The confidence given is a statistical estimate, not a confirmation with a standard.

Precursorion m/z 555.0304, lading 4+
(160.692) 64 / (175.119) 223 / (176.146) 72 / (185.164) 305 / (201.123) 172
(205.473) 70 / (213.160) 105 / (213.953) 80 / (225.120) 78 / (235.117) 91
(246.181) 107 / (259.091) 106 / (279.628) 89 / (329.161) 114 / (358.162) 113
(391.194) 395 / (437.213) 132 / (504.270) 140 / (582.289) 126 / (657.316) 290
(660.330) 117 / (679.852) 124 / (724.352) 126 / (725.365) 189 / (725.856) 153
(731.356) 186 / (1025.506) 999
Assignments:
175.119 → y_1 +R
391.194 → y_3 +SE
504.270 → y_4 +L
1025.506 → y_9
731.356 → y_13^2+
657.316 → b_6
329.161 → b_6^2+
201.123 → internal LS
235.117 → internal HP
437.213 → internal DAIH
Top candidate: VAKENDVDAIHPGYGFLSER
Assignment confidence: 90%
Theoretical neutral mass: 2216.0862 Da
Precursor mass error: +2.8 ppm
Bonds covered: 6 of 19
Protein: Pyruvate carboxylase, mitochondrial isoform X1 (LOC103506729, A0A3Q0IMQ9)
Location: 105-124
Species: Diaphorina citri
Precursor neutral mass: 2216.092 Da
Order not shown by the fragments: V1-D6, D8-H11, P12-F16, S18-E19

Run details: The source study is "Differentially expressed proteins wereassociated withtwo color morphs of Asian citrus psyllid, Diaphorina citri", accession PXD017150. The sample originates from Diaphorina citri. Digestion was done with trypsin. The mass spectrometer was Q Exactive.